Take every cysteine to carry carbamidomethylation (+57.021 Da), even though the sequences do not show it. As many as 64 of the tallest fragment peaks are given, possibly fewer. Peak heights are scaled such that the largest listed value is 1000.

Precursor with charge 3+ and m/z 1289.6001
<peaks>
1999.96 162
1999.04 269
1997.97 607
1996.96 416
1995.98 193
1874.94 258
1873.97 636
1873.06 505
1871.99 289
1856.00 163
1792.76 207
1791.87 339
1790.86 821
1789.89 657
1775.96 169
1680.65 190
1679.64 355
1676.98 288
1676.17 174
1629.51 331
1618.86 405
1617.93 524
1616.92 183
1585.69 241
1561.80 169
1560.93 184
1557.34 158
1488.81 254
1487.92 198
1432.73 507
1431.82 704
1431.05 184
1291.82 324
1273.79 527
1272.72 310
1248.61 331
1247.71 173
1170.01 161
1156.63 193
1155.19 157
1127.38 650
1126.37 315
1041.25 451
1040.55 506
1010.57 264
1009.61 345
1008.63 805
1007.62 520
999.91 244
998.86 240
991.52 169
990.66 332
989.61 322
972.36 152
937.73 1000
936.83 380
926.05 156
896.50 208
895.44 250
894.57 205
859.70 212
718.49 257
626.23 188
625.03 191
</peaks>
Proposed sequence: GGLFHTSGHLPYYADTMFPPMLADEERDAEGNVTK
Match probability: 0.90
Not ruled out: nothing close
Chemical formula: C171H252N44O55S2 | Theoretical neutral mass: 3865.7716 Da | Mass error: +1.8 ppm | Explained intensity: 16% | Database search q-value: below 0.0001 | Protein: Threonine--tRNA ligase (thrS, A0A9X5LV16) | Residues: 316-350 | Precursor neutral mass: 3865.778 Da
Annotated peaks: 718.49 y(7), 859.70 b(16)^2, 894.57 b(9), 936.83 y(17)^2, 972.36 y(9)-NH3, 989.61 y(9), 998.86 b(18)^2, 1007.62 b(10), 1126.37 y(20)^2, 1247.71 y(11), 1616.92 b(15), 1871.99 y(17), 1995.98 b(18)

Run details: The sample was sourced from Cutibacterium granulosum DSM 20700. Digestion enzyme: trypsin. The instrument was Orbitrap Fusion Lumos, and the fragmentation method was CID. Expect fragment mass errors of up to 0.5 m/z.